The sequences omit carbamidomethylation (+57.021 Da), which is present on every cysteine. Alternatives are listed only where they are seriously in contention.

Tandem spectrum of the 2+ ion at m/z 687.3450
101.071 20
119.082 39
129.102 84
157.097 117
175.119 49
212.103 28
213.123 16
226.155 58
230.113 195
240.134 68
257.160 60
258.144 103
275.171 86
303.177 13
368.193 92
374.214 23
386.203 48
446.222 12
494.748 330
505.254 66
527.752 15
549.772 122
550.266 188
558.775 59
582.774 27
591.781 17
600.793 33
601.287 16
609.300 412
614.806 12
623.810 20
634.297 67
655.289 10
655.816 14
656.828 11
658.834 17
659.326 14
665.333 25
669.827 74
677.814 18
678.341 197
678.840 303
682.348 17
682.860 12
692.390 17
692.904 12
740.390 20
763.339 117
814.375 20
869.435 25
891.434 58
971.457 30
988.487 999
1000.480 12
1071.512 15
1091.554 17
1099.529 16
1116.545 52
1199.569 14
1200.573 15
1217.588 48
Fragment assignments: y1 +R (175.119); y2 +Q (303.177); y3 +A (374.214); y4 +M (505.254); y5 +E (634.297); y6 +E (763.339); y7 +K (891.434); y7++ (446.222); y8 +P (988.487); y8++ (494.748); y9 +Q (1116.545); y9++ (558.775); y10 +T (1217.588); y10++ (609.300); y11++ +V (658.834); b2 +GV (157.097); b3 +T (258.144); b4 +Q (386.203); b7 +PKE (740.390); b8 +E (869.435); b9 +M (1000.480); b10 +A (1071.512); b11 +Q (1199.569); y8-NH3 (971.457); y9-H2O++ (549.772); y9-NH3++ (550.266); y10-NH3 (1200.573); y10-NH3++ (600.793); b3-H2O (240.134); b4-H2O (368.193); b10-NH3++ (527.752); b11-NH3++ (591.781); a2 (129.102); parent-H2O++ (678.341); int(TQ-H2O) (212.103); int(PK) (226.155); int(TQ) (230.113); immonium Q (101.071); parent-H2O++ isotope (678.840)
First choice: GVTQPKEEMAQR (99%)
Modifications: none
Theoretical neutral mass: 1372.6769 Da
Precursor mass error: -1.1 ppm
Bond coverage: 11 of 11
Order not fixed by the main ion series: none

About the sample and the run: Fragmented using HCD. No biological sample was used; the peptides were synthesised.